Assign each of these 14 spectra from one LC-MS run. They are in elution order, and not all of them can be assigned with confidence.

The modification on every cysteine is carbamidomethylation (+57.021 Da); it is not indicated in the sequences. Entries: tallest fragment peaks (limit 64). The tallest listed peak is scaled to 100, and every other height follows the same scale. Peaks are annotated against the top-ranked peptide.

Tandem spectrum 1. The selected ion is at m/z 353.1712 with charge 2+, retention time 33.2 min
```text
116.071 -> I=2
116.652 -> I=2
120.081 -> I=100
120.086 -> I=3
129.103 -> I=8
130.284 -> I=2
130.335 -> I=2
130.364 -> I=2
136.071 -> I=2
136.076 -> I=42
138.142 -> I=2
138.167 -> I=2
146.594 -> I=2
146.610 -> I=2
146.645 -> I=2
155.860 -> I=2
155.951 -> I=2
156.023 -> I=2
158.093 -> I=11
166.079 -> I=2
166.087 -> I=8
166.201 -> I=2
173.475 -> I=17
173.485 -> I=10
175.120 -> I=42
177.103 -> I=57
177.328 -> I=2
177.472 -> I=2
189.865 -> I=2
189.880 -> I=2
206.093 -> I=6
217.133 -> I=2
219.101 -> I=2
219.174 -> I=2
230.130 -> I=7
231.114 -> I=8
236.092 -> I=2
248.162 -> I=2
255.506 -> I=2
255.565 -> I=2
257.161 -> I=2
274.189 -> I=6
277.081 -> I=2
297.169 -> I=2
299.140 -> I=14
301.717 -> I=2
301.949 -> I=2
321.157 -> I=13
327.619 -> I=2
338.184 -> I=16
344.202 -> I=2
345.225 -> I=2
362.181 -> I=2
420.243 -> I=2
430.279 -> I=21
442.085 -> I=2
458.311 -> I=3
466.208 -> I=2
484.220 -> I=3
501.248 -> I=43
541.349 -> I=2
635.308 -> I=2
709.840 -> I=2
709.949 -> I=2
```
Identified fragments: no assignments
Ranking: none found

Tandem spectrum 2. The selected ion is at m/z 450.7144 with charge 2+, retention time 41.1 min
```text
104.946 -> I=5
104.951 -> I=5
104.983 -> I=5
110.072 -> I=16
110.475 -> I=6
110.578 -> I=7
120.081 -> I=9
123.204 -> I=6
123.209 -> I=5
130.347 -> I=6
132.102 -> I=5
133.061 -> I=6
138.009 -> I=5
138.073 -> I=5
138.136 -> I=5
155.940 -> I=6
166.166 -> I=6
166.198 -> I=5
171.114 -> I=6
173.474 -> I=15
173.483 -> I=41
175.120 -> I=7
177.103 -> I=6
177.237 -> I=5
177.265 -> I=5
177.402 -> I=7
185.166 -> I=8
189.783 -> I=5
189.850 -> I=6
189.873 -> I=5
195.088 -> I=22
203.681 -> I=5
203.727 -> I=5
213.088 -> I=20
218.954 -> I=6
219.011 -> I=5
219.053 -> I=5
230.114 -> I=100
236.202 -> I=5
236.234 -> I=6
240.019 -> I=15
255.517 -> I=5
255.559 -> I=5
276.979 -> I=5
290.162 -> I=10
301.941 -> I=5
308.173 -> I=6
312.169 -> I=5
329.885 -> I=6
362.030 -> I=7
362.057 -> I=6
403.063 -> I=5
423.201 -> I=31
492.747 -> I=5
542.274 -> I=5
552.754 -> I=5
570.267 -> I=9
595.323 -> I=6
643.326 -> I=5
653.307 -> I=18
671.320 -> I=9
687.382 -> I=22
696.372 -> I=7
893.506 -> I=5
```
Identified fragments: no assignments
Ranking: no reliable match

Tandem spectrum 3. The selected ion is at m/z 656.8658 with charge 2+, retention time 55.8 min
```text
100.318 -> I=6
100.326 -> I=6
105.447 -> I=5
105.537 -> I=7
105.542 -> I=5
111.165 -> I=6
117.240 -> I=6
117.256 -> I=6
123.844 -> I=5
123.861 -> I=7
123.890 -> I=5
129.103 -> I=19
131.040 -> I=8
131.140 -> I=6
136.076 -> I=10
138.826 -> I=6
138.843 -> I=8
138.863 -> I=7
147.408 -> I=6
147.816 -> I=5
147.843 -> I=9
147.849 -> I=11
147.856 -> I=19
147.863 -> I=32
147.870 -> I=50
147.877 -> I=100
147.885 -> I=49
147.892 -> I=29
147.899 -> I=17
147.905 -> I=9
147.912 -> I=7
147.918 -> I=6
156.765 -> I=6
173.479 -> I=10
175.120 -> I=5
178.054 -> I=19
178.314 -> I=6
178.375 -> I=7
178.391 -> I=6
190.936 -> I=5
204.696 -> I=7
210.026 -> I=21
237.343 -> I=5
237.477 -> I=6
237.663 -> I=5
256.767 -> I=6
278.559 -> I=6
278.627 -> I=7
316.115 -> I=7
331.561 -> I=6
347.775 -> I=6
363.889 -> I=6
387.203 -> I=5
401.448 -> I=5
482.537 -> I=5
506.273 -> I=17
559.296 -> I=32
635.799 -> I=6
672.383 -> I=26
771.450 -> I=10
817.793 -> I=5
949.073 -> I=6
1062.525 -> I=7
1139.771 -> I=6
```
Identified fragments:
175.120: y1
559.296: y7
672.383: y8
771.450: y9
Ranking:
- IDEALVLGAGGAAR, likely

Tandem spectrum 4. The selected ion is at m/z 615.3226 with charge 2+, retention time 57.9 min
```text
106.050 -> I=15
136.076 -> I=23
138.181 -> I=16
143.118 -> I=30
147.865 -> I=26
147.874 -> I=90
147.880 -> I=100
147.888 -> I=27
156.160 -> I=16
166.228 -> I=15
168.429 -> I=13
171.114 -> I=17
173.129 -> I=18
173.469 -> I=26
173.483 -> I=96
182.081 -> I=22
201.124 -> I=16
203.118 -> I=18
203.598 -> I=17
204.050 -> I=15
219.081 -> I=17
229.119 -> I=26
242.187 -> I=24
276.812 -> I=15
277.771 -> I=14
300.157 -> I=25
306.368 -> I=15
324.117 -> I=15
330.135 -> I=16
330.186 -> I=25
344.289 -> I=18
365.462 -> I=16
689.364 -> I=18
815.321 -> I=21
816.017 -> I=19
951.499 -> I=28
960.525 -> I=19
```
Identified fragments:
106.050: y1
171.114: b2
300.157: b3
143.118: a2
Ranking:
- AVELGVQAVADAS, unlikely

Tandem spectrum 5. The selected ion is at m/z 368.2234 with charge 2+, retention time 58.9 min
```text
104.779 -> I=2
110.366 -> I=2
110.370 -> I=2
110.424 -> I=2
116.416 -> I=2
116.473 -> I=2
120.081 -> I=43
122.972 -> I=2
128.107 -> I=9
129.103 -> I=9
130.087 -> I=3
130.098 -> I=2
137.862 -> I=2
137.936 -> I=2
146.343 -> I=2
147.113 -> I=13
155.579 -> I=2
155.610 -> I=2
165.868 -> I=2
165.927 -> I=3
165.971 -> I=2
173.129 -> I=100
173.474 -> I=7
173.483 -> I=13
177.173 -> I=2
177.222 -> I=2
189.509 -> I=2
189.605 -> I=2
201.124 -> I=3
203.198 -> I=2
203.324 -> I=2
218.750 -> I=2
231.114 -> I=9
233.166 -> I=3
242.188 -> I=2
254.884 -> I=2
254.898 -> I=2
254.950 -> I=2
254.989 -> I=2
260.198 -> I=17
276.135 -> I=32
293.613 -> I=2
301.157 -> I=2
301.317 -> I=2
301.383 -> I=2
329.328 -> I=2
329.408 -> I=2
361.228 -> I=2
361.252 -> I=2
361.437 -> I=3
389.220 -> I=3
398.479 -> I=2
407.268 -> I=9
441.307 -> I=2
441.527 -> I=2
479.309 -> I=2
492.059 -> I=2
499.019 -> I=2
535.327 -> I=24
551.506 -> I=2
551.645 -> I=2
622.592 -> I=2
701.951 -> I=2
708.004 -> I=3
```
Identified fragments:
147.113: y1
260.198: y2
407.268: y3
535.327: y5
201.124: b2
129.103: y1-H2O
130.087: y1-NH3
242.188: y2-H2O
173.129: a2
276.135: internal-GAF
389.220: internal-IGAF
120.081: F immonium
Ranking:
- SIGAFLK, possible

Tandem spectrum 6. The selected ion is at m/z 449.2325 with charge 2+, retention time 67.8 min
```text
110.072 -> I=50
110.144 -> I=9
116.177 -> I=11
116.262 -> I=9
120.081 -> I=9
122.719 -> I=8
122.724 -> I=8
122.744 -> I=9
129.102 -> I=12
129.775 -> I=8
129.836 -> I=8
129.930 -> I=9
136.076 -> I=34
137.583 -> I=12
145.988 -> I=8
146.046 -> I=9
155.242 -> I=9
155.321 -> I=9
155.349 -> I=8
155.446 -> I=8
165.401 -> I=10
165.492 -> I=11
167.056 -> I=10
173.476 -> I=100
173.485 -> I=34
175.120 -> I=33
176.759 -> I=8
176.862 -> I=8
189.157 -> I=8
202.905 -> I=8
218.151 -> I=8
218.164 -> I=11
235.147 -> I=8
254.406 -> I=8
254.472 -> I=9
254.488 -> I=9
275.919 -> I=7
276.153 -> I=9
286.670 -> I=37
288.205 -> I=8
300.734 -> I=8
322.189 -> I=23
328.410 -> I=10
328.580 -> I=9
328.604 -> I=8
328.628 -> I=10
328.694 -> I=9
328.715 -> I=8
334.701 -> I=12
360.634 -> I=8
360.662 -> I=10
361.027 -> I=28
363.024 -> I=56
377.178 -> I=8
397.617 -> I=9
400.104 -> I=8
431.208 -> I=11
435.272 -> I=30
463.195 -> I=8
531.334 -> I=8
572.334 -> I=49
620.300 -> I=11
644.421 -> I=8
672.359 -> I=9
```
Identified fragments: no assignments
Ranking: not identified

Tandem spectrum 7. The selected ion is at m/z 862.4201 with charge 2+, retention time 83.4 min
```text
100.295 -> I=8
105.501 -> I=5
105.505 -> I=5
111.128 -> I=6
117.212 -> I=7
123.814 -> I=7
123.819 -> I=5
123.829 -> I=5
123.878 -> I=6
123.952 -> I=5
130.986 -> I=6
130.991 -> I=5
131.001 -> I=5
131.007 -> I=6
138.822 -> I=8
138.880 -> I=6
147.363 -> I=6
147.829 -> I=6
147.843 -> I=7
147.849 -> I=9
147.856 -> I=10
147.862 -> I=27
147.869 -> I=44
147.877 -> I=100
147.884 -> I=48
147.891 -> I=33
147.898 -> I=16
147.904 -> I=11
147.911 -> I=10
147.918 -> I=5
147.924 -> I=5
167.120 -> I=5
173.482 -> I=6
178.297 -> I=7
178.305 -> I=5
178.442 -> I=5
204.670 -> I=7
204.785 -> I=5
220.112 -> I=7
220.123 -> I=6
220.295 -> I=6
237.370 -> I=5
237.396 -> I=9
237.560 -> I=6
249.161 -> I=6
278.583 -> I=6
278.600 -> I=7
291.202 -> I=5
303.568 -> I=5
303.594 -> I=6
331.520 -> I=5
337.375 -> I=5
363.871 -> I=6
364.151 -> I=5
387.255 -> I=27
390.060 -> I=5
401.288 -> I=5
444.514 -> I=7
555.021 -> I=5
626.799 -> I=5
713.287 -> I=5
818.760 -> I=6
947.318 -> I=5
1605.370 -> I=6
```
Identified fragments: no assignments
Ranking: unidentified

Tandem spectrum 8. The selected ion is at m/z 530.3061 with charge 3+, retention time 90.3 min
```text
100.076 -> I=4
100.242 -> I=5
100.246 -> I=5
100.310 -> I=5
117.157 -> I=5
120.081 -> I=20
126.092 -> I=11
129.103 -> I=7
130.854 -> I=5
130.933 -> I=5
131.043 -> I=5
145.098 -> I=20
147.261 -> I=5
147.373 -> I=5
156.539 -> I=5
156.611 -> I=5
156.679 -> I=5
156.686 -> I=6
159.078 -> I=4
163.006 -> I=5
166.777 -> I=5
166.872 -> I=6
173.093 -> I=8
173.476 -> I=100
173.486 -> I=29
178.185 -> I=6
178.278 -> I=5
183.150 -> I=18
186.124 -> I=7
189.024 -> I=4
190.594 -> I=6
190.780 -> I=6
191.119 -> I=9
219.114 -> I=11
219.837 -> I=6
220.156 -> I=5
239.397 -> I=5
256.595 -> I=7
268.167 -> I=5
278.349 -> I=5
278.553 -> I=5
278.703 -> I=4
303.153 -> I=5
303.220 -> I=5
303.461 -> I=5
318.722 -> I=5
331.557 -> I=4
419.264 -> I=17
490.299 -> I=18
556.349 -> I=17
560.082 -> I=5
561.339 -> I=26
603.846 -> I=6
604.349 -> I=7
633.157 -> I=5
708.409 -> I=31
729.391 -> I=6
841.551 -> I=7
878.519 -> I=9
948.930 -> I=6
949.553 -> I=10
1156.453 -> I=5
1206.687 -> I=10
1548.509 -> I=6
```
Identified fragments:
490.299: y4
556.349: b5
129.103: y1-H2O
Ranking:
- KLTNVQRMQLVMK, possible

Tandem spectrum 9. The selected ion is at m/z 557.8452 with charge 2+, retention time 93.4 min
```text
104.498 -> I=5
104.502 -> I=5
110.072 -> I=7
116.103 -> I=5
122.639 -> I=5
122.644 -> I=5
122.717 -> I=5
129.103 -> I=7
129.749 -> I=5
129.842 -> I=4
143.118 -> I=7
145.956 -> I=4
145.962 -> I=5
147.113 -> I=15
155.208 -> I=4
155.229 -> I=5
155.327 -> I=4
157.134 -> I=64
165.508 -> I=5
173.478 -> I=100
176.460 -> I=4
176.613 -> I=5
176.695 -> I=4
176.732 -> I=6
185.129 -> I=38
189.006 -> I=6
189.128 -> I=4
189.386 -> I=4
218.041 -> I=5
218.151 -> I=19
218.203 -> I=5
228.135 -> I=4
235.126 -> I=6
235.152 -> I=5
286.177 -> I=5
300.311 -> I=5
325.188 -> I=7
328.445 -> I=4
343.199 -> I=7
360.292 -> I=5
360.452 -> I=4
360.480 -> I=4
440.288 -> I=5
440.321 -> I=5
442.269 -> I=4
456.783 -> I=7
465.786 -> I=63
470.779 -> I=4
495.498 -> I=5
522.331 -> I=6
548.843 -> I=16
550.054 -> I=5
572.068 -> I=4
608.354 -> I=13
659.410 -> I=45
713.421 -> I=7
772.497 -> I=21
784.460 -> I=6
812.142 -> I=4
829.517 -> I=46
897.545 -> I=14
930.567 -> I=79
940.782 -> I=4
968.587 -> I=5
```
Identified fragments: no assignments
Ranking: none found

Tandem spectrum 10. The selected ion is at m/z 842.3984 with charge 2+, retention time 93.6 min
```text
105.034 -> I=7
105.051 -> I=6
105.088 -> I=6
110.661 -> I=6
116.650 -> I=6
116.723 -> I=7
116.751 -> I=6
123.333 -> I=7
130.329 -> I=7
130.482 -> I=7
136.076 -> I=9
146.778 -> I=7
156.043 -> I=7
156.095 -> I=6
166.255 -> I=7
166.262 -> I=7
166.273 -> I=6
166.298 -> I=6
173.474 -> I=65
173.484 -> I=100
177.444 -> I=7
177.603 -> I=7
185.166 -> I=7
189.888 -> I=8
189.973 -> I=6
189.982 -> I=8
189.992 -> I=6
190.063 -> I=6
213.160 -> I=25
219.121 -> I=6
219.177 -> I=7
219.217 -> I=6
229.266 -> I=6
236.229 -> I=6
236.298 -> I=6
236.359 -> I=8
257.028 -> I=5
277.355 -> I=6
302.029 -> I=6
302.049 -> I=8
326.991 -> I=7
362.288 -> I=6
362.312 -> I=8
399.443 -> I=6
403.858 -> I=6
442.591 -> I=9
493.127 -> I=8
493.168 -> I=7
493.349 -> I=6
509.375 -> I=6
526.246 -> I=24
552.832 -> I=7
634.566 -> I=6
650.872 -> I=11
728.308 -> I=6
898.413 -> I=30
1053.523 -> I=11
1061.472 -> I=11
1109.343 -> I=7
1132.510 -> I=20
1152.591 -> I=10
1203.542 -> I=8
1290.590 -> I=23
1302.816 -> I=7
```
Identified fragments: no assignments
Ranking: no reliable match

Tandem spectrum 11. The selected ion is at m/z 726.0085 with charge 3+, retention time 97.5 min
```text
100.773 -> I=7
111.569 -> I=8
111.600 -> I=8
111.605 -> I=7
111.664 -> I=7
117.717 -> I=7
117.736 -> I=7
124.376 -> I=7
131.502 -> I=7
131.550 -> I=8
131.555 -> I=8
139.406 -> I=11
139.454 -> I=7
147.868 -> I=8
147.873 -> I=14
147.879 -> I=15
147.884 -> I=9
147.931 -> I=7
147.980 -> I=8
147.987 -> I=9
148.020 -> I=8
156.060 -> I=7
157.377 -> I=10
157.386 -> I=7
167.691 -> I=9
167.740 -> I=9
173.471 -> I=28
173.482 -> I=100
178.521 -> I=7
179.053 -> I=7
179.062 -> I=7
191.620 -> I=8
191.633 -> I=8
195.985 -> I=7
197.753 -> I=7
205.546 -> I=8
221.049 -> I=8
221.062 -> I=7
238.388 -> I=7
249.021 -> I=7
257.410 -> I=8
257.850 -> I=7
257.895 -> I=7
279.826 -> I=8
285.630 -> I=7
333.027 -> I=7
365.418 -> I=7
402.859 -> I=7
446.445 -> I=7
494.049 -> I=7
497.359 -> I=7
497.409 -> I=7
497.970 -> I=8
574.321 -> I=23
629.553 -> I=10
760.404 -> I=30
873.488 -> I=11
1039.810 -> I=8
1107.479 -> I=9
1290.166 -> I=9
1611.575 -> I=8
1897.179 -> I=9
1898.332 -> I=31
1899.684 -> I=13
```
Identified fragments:
574.321: y5
760.404: y6
873.488: y7
Ranking:
- EMEELEVDQEALWANIEK, possible

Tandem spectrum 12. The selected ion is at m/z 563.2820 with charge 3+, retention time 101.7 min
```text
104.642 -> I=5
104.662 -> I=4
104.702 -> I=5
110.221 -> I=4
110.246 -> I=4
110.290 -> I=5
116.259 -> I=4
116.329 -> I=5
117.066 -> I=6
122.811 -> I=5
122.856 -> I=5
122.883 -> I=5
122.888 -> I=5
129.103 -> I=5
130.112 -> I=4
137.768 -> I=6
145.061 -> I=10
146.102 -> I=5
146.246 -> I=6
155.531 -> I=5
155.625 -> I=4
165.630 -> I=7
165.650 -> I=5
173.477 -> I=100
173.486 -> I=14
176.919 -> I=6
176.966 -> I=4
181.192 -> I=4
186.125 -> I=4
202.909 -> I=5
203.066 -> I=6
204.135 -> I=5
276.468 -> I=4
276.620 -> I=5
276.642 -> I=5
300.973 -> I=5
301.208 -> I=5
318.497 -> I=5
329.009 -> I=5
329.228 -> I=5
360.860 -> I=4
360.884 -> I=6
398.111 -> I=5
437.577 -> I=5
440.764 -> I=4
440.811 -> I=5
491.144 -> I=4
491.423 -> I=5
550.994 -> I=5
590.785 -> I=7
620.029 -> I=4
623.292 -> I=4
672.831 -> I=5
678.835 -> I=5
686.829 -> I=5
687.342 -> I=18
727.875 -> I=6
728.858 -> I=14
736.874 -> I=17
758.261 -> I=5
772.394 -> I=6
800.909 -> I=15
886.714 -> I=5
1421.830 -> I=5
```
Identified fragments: no assignments
Ranking: no reliable match

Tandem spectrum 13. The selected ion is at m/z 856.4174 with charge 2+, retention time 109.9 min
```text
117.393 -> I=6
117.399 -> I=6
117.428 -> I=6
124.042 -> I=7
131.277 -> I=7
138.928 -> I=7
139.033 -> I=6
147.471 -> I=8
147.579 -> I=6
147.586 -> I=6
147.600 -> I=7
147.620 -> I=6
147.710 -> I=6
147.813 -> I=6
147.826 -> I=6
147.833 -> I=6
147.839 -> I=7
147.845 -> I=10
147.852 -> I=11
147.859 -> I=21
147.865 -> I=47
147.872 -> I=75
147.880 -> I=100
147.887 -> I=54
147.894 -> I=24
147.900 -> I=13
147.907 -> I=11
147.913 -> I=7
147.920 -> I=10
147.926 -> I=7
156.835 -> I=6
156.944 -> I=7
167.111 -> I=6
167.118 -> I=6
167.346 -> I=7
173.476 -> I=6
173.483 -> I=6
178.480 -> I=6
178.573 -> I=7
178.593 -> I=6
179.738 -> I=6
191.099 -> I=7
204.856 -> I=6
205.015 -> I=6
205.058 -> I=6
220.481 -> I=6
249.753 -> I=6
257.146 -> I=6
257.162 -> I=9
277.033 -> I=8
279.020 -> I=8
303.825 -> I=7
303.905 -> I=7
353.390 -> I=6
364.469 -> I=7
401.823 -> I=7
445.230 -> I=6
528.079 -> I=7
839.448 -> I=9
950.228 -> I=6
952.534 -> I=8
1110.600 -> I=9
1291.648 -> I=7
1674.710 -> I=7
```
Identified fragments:
839.448: y7
952.534: y8
1110.600: y10
Ranking:
- AGTGGEEASLFAADLFR, possible

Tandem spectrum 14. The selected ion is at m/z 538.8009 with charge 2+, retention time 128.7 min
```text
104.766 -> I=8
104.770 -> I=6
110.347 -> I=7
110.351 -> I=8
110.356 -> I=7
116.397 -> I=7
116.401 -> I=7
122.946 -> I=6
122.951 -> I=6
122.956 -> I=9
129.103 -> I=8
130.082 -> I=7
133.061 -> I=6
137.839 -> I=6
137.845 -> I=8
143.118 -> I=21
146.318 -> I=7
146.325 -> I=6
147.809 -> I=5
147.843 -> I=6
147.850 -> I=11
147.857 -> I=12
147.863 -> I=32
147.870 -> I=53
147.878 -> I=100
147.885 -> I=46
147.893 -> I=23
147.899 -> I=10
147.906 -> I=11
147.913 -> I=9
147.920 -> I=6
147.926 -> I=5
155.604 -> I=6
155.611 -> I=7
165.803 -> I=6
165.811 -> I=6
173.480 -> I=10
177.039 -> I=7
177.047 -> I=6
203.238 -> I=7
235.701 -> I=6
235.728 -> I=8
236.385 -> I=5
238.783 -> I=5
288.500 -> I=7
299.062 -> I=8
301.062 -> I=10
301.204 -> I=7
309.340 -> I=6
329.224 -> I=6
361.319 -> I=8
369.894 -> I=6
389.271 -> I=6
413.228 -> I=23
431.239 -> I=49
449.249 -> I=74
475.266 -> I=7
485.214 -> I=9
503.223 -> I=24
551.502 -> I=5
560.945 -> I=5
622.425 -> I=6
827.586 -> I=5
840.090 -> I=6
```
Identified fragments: no assignments
Ranking: unknown

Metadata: Sample origin: Nitratidesulfovibrio vulgaris str. Hildenborough. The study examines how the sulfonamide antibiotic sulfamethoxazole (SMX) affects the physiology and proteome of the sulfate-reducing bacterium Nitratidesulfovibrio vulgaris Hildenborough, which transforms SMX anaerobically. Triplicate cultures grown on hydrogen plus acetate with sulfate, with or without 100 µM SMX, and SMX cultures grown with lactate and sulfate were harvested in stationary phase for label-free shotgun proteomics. The sample: strain: Hildenborough DSM 644; material: whole cell pellet; treatment: no sulfamethoxazole; dose: 0 µM; medium: hydrogen, acetate, sulfate; time: day 31, late stationary phase; extract: tryptic digest of crude extract. Cleaved with trypsin. The peptide ions were fragmented by HCD; the mass spectrometer was Orbitrap Fusion.